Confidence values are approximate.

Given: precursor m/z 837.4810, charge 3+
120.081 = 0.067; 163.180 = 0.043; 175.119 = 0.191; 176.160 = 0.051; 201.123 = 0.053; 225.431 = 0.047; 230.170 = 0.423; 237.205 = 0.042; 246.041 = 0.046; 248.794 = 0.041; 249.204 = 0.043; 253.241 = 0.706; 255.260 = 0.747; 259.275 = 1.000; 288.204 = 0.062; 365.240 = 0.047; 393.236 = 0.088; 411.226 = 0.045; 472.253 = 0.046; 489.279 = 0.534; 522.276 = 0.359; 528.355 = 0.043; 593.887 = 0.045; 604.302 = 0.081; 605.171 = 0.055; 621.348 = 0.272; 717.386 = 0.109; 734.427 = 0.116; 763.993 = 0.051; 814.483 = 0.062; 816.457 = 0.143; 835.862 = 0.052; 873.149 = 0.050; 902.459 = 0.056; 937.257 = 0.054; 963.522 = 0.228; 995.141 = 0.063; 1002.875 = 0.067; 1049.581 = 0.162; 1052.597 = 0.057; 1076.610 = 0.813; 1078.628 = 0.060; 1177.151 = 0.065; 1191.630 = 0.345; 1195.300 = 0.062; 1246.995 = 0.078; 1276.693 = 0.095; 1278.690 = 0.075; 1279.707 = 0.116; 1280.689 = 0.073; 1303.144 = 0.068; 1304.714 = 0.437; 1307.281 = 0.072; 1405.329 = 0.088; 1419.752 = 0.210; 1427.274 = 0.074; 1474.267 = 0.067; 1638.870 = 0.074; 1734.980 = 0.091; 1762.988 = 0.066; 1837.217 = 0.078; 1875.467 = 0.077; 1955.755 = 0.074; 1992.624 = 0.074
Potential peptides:
1) [+229.1629]-YEVLK[+229.1629]DLDLFVLDNSIR - confident, 99%
Modified residues: a TMT 6/10/11-plex tag on the N-terminus and a TMT 6/10/11-plex tag on K5 | Molecular formula: C110[13C]8H190N24[15N]2O33 | Monoisotopic mass: 2509.4198 Da | Precursor mass error: +0.6 ppm | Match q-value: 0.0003 | Taxon: Mytilus galloprovincialis | Order taken from the database: N14-S15
Ion assignments:
120.081 = 0.067 = Imm-F; 163.180 = 0.043 = ?; 175.119 = 0.191 = y1; 176.160 = 0.051 = ?; 201.123 = 0.053 = int SI; 225.431 = 0.047 = ?; 230.170 = 0.423 = cleaved tag; 237.205 = 0.042 = ?; 246.041 = 0.046 = ?; 248.794 = 0.041 = ?; 249.204 = 0.043 = ?; 253.241 = 0.706 = ?; 255.260 = 0.747 = ?; 259.275 = 1.000 = ?; 288.204 = 0.062 = y2; 365.240 = 0.047 = a1; 393.236 = 0.088 = b1; 411.226 = 0.045 = ?; 472.253 = 0.046 = y4-NH3; 489.279 = 0.534 = y4; 522.276 = 0.359 = b2; 528.355 = 0.043 = ?; 593.887 = 0.045 = ?; 604.302 = 0.081 = y5; 605.171 = 0.055 = ?; 621.348 = 0.272 = b3; 717.386 = 0.109 = y6; 734.427 = 0.116 = b4; 763.993 = 0.051 = ?; 814.483 = 0.062 = ?; 816.457 = 0.143 = y7; 835.862 = 0.052 = ?; 873.149 = 0.050 = ?; 902.459 = 0.056 = ?; 937.257 = 0.054 = ?; 963.522 = 0.228 = y8; 995.141 = 0.063 = ?; 1002.875 = 0.067 = ?; 1049.581 = 0.162 = ?; 1052.597 = 0.057 = ?; 1076.610 = 0.813 = y9; 1078.628 = 0.060 = ?; 1177.151 = 0.065 = ?; 1191.630 = 0.345 = y10; 1195.300 = 0.062 = ?; 1246.995 = 0.078 = ?; 1276.693 = 0.095 = ?; 1278.690 = 0.075 = ?; 1279.707 = 0.116 = ?; 1280.689 = 0.073 = ?; 1303.144 = 0.068 = ?; 1304.714 = 0.437 = y11; 1307.281 = 0.072 = ?; 1405.329 = 0.088 = ?; 1419.752 = 0.210 = y12; 1427.274 = 0.074 = ?; 1474.267 = 0.067 = ?; 1638.870 = 0.074 = ?; 1734.980 = 0.091 = ?; 1762.988 = 0.066 = ?; 1837.217 = 0.078 = ?; 1875.467 = 0.077 = ?; 1955.755 = 0.074 = ?; 1992.624 = 0.074 = ?

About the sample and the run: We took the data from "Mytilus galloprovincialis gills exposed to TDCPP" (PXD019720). Biological source: Mytilus galloprovincialis. Conditions of this sample: run type: fraction series; material: gills; mixed conditions: control, solvent control (acetone) and TDCPP 10 µg/L at 7 and 28 days; extract: high pH reversed-phase peptide fraction; fraction: fraction 6. The digesting enzyme was trypsin. The instrument was LTQ Orbitrap Elite.